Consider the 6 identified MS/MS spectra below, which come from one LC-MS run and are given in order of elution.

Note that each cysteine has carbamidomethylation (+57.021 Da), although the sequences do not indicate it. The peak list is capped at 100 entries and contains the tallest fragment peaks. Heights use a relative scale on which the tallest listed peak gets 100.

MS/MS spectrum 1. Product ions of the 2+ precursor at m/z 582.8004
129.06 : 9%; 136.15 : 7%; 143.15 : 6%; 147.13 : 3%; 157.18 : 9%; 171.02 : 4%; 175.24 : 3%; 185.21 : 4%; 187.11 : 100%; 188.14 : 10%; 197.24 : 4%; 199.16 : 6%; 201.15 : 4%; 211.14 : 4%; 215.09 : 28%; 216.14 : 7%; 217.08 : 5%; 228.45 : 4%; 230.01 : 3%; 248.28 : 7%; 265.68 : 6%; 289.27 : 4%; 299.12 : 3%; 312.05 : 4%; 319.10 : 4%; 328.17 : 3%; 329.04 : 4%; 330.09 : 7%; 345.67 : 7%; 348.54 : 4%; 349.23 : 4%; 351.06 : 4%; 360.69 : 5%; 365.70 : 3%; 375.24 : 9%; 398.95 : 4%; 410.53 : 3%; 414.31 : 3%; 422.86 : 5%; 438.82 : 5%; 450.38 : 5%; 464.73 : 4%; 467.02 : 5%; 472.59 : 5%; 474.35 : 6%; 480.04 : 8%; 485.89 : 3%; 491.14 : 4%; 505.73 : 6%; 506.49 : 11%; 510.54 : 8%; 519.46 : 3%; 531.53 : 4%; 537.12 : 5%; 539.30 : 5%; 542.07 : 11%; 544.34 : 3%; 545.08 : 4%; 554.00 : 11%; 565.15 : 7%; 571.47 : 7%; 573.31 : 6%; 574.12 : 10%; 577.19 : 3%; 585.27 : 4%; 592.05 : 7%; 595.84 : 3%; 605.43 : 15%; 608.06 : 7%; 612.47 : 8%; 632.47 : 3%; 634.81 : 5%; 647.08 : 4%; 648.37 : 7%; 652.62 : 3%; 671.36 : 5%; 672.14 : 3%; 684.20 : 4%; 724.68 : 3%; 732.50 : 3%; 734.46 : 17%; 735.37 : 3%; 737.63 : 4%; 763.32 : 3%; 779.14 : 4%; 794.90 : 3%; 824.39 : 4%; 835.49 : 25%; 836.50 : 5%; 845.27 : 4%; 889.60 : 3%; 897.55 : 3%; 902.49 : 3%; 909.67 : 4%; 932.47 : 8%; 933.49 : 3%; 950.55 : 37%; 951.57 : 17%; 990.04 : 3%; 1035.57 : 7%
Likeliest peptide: TLDTEVMSLR, confident, 99%
Error: +0.5 ppm; Backbone bonds with an ion: 7 of 9; From protein: Crp/Fnr family transcriptional regulator (BK022_05100, A0A1S1P8M8); Organism: Methylorubrum extorquens
Ions assigned:
m/z 187.11: a2
m/z 950.55: y8
m/z 215.09: b2
m/z 835.49: y7
m/z 951.57: y8 iso1
m/z 734.46: y6
m/z 605.43: y5
m/z 506.49: y4
m/z 574.12: precursor-H2O 2+
m/z 375.24: y3
m/z 157.18: y1-H2O
m/z 932.47: y8-H2O
m/z 836.50: y7 iso1
m/z 197.24: b2-H2O
m/z 175.24: y1
m/z 735.37: y6 iso1

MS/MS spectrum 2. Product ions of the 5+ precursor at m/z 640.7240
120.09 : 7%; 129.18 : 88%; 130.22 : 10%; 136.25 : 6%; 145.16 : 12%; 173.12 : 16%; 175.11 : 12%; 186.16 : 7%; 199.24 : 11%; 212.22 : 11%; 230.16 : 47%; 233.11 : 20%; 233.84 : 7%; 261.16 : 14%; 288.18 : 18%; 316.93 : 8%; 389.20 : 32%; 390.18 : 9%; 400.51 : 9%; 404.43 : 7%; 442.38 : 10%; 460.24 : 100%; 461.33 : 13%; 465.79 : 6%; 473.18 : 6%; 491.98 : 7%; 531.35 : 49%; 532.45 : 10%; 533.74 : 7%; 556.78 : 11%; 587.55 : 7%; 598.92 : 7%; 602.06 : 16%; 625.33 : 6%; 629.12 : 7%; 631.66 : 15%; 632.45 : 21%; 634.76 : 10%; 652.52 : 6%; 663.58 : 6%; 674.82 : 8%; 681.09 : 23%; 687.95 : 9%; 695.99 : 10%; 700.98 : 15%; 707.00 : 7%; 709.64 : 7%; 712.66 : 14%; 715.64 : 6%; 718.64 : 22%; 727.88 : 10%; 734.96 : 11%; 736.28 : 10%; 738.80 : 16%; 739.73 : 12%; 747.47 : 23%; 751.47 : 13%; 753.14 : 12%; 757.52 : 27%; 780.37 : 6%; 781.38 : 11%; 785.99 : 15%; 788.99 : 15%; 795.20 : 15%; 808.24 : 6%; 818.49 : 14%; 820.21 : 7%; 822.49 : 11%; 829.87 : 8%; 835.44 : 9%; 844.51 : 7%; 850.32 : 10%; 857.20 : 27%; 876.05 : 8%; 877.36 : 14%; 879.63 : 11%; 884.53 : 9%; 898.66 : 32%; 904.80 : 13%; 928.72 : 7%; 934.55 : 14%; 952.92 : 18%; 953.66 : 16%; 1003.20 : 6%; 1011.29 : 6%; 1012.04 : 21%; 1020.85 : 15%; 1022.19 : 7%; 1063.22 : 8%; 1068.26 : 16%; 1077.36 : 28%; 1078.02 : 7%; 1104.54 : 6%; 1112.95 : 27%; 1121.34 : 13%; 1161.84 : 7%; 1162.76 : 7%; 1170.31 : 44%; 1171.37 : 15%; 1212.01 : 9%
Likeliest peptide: TKPYGSSLDDHLDAEVAREPSLADTAATIR, confident, 99%
Error: +1.3 ppm; Backbone bonds with an ion: 12 of 29; From protein: Fructose-1,6-bisphosphatase class 1 (fbp, A9W1C8); Organism: Methylorubrum extorquens
Ions assigned:
m/z 460.24: y4
m/z 531.35: y5
m/z 230.16: b2
m/z 389.20: y3
m/z 747.47: y7
m/z 632.45: y6
m/z 288.18: y2
m/z 700.98: y13 2+
m/z 785.99: y15 2+
m/z 818.49: y8
m/z 461.33: y4 iso1
m/z 175.11: y1
m/z 212.22: b2-H2O
m/z 850.32: y16 2+ or y24-H2O 3+
m/z 532.45: y5 iso1
m/z 442.38: y4-H2O
m/z 390.18: y3 iso1
m/z 316.93: y6 2+
m/z 715.64: b13 2+
m/z 473.18: b4-NH3
m/z 136.25: imm(Y)

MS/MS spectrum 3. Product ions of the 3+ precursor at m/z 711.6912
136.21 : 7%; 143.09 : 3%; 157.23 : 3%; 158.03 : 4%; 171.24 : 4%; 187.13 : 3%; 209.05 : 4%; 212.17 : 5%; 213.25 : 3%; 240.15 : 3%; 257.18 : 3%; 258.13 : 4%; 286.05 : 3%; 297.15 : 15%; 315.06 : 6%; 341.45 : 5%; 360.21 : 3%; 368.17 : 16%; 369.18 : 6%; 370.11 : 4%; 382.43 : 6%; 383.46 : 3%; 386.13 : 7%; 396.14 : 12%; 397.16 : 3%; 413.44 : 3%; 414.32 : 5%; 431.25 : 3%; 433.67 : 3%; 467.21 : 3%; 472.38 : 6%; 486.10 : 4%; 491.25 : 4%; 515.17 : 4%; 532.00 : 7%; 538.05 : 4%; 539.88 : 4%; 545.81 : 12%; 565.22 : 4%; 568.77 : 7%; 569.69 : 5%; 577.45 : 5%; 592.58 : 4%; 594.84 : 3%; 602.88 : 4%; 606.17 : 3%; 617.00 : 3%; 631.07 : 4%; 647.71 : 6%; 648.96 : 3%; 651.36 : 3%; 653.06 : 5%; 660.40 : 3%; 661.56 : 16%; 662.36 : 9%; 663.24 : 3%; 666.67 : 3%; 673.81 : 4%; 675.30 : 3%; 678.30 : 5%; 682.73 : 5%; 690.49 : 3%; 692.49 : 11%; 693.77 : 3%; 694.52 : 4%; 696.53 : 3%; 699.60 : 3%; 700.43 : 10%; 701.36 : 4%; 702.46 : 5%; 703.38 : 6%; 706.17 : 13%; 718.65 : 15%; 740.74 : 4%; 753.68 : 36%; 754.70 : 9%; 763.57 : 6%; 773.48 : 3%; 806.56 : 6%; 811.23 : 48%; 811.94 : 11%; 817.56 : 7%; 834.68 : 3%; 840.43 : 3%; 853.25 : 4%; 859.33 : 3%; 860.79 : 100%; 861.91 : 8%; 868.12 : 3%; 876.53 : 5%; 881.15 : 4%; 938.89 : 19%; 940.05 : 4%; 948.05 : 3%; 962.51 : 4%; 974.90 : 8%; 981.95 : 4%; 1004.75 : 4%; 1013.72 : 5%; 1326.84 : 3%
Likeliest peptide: EGAGVVDALGEGVTDFRVGER, confident, 99%
Error: +0.9 ppm; Backbone bonds with an ion: 8 of 20
Ions assigned:
m/z 860.79: y16 2+
m/z 811.23: y15 2+
m/z 753.68: y14 2+
m/z 938.89: y18 2+
m/z 661.56: y12 2+
m/z 297.15: b4-H2O
m/z 396.14: b5-H2O
m/z 763.57: y6
m/z 315.06: b4
m/z 414.32: b5
m/z 258.13: b3
m/z 187.13: b2
m/z 397.16: b5-H2O iso1

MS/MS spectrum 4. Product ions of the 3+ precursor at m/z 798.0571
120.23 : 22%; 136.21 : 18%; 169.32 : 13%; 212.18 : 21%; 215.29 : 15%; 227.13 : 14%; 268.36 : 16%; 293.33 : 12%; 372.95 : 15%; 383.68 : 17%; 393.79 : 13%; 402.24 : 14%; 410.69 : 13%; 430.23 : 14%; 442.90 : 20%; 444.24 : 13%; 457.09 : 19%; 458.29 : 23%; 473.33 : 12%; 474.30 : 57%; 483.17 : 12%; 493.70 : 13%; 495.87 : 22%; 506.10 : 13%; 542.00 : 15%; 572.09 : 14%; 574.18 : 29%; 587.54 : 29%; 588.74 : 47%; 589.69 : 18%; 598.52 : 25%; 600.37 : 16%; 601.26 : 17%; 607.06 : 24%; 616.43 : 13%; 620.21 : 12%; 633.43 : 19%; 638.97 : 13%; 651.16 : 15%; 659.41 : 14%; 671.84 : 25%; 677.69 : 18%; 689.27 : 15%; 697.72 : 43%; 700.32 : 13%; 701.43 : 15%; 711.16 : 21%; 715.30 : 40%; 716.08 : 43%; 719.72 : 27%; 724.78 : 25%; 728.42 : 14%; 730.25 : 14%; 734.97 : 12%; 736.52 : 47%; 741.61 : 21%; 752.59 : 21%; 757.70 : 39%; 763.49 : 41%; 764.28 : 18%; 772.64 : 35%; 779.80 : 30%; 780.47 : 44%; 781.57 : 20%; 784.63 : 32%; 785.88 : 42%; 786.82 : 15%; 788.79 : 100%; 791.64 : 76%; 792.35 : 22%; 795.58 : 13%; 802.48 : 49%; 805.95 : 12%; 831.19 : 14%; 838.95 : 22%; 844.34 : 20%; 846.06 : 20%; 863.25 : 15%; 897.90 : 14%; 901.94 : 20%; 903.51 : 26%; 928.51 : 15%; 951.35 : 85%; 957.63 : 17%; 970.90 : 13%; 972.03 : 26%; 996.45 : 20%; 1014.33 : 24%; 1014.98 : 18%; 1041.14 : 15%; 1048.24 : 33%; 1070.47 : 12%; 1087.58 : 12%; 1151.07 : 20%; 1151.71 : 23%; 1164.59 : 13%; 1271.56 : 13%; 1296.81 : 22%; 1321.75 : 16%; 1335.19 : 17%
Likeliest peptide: WSADMALSGEQTTLVSQINNAR, fairly confident, 90%
Error: +0.2 ppm; Backbone bonds with an ion: 6 of 21
Ions assigned:
m/z 951.35: b18-H2O 2+
m/z 474.30: y4
m/z 802.48: y7
m/z 588.74: b11 2+
m/z 715.30: y6
m/z 1048.24: b10
m/z 587.54: y5
m/z 903.51: b17 2+
m/z 792.35: precursor-H2O 3+
m/z 844.34: b8-H2O

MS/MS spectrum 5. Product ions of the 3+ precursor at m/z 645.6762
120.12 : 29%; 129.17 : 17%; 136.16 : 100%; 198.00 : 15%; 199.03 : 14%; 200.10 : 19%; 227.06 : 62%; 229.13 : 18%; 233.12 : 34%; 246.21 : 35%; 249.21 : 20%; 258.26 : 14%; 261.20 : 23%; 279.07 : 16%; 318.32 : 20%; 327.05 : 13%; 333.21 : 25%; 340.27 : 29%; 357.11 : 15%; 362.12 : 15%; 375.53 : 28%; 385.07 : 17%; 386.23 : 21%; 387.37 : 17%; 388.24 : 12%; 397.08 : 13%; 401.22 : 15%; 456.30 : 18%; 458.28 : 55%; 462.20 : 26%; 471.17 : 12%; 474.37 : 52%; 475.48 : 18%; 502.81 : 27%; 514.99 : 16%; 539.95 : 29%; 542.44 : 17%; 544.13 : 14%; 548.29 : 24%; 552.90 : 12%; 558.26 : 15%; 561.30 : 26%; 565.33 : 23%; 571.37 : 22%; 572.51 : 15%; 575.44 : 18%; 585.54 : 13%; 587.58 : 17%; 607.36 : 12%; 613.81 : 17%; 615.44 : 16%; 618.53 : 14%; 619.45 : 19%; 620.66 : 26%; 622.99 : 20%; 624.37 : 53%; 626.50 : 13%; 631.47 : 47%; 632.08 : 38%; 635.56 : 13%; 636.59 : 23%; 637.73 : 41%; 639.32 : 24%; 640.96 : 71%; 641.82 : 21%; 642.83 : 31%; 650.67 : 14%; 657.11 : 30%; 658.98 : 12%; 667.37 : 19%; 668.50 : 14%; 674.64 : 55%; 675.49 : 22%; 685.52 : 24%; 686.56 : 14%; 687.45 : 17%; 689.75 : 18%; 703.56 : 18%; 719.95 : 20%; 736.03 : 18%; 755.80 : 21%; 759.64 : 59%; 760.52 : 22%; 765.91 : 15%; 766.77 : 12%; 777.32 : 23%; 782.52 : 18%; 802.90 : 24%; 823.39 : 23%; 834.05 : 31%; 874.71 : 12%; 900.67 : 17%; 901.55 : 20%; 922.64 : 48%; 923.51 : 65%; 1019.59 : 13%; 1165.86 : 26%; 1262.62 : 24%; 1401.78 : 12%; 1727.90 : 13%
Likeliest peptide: LFGQEVPEIYDGIVEVK, confident, 99%
Error: +1.6 ppm; Backbone bonds with an ion: 11 of 16; From protein: Transcription termination/antitermination protein NusA (nusA, A0A2N9AQV6); Organism: Methylorubrum extorquens
Ions assigned:
m/z 136.16: imm(Y)
m/z 759.64: y7
m/z 674.64: b6
m/z 474.37: y4
m/z 922.64: y8
m/z 631.47: y11 2+
m/z 637.73: b11-H2O 2+
m/z 246.21: y2
m/z 233.12: a2
m/z 120.12: imm(F)
m/z 375.53: y3
m/z 462.20: y8 2+
m/z 261.20: b2
m/z 675.49: b6 iso1
m/z 760.52: y7 iso1
m/z 318.32: b3
m/z 475.48: y4 iso1
m/z 575.44: b5
m/z 129.17: y1-H2O
m/z 900.67: b8
m/z 587.58: y5
m/z 626.50: y6-H2O

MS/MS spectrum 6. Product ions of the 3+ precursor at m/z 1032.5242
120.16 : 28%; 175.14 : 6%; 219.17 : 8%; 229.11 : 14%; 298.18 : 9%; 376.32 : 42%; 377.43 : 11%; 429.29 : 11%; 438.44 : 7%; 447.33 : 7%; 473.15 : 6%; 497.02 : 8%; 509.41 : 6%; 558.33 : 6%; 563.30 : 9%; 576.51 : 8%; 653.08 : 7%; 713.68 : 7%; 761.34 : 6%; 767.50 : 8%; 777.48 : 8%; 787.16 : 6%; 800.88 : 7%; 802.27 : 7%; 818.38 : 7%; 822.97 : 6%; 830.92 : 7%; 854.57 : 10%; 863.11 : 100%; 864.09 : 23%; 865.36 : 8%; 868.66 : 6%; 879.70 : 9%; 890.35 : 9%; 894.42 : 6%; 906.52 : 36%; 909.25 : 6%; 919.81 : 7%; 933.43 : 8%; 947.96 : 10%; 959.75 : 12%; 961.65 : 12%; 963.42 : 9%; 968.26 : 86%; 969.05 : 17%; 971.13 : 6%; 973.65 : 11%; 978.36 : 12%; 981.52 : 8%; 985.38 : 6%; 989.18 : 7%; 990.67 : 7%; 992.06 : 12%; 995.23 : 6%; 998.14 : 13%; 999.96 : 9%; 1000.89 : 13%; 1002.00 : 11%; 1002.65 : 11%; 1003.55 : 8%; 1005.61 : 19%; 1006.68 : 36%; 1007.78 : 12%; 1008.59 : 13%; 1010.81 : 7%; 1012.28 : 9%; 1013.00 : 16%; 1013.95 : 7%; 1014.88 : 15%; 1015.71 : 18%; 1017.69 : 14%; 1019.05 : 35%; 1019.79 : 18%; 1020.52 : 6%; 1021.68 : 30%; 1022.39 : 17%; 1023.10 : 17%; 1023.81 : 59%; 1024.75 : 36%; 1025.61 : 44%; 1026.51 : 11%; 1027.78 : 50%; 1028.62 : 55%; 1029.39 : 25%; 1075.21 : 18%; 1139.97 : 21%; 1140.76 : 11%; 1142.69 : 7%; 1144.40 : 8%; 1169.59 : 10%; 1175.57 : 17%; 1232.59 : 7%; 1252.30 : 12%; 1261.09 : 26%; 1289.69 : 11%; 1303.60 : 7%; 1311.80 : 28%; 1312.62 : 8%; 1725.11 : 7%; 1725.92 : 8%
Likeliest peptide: IDFVTGNAETLPLPSNHFDSYTIAFGIR, confident, 99%
Error: +3.5 ppm; Backbone bonds with an ion: 15 of 27; From protein: Ubiquinone/menaquinone biosynthesis C-methyltransferase UbiE (ubiE, A0AAX3WED8); Organism: Methylorubrum extorquens
Ions assigned:
m/z 863.11: y15 2+
m/z 968.26: y17 2+
m/z 1027.78: y9
m/z 376.32: b3
m/z 120.16: imm(F)
m/z 1261.09: y23 2+
m/z 1139.97: y20 2+
m/z 1015.71: y18-H2O 2+
m/z 1075.21: y19 2+
m/z 1175.57: y21 2+
m/z 229.11: b2
m/z 377.43: b3 iso1
m/z 1289.69: y11
m/z 563.30: y5
m/z 576.51: b5
m/z 777.48: y7
m/z 818.38: b8
m/z 447.33: a4
m/z 919.81: y16 2+
m/z 1142.69: y10
m/z 175.14: y1
m/z 1020.52: a10
m/z 558.33: b5-H2O

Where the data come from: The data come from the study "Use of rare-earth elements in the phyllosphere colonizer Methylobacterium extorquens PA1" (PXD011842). Source organism: Methylorubrum extorquens PA1. Sample details: strain: PA1; material: bacterial cells; setting: in planta (Arabidopsis thaliana phyllosphere). Digest: trypsin. Measured on Orbitrap Fusion (HCD). MS2 resolution: low (0.5 m/z tolerance).